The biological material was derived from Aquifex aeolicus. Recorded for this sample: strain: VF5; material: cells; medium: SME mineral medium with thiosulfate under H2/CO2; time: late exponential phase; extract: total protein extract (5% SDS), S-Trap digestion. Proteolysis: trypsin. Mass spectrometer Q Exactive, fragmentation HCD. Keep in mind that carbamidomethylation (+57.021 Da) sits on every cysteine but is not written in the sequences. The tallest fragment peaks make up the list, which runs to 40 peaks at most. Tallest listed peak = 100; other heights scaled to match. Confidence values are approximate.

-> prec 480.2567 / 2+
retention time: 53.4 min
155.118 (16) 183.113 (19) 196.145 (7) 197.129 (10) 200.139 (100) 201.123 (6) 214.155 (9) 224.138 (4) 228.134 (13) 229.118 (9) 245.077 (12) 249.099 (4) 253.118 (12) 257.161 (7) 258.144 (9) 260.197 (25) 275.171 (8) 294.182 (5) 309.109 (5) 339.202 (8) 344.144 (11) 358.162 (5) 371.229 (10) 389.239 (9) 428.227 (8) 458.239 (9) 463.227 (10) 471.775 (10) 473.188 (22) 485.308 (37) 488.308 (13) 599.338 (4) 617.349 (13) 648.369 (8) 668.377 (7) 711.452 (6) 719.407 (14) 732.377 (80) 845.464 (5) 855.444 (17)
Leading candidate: NIDEVEIK
Probability correct: 0.99
Mods: none; Matched intensity: 57%; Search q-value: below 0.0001; From protein: Uncharacterized protein aq_142 (aq_142, O66537); Stretches of unproven order: I7-K8
Marked peaks:
- a2, 200.139
- y6, 732.377
- y2, 260.197
- internal-DEVE, 473.188
- y5, 617.349
- b2, 228.134
- y4, 488.308
- internal-DE, 245.077
- internal-DEV, 344.144
- y3-H2O, 371.229
- y3, 389.239
- internal-ID, 229.118
- internal-ID-CO, 201.123
- y7, 845.464
- internal-IDE, 358.162
- y5-H2O, 599.338